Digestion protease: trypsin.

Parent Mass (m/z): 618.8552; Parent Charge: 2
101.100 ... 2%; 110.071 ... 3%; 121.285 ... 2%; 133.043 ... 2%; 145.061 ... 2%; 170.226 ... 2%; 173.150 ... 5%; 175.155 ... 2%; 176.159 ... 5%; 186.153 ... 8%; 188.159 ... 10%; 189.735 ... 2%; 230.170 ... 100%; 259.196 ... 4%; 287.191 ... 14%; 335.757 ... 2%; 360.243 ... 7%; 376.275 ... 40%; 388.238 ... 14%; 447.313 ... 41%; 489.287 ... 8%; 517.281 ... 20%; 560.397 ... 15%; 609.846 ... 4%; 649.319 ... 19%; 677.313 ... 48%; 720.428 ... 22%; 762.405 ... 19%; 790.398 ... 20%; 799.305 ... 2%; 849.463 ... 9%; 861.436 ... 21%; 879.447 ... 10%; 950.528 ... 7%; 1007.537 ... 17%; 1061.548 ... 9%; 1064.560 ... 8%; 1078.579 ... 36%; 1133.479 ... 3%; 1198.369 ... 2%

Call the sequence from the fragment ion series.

The uncharged mass of the precursor at m/z 618.8552 (2+) is 1235.696 Da.

y ions: C-terminus first, starting mass water plus a proton (19.018):
y1 376.275: +357.257 = K(+229.16)
y2 447.313: +71.038 = A
y3 560.397: +113.084 = L/I
y4 720.428: +160.031 = C(+57.02)
y5 849.463: +129.035 = E
Taking the last y ion from MH+ leaves 387.24 = maybe A + S, or G + T, after taking off the terminal +229.16; order not shown

Start at 1.007 (a proton) and follow the b series from the N-terminus:
b1 287.191: +286.184 = G with the terminal +229.16
b2 388.238: +101.047 = T
b3 517.281: +129.043 = E
b4 677.313: +160.032 = C(+57.02)
b5 790.398: +113.085 = L/I
b6 861.436: +71.038 = A
The last b ion falls 357.26 short of MH+ minus water, which corresponds to K(+229.16)

Matched peptide: (tmt)-GTEC(cam)IAK(tmt). Calculated mass: 1235.695 Da. The steps do not tell L from I, so the letters chosen there are not shown by the ladders.

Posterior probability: 99%
Annotated peaks: [(133.043, "Imm-C(cam)"), (230.170, "intact tag"), (259.196, "a1"), (287.191, "b1"), (360.243, "a2"), (376.275, "y1"), (388.238, "b2"), (447.313, "y2"), (489.287, "a3"), (517.281, "b3"), (560.397, "y3"), (609.846, "precursor-H2O^2"), (649.319, "a4"), (677.313, "b4"), (720.428, "y4"), (762.405, "a5"), (790.398, "b5"), (849.463, "y5"), (861.436, "b6")]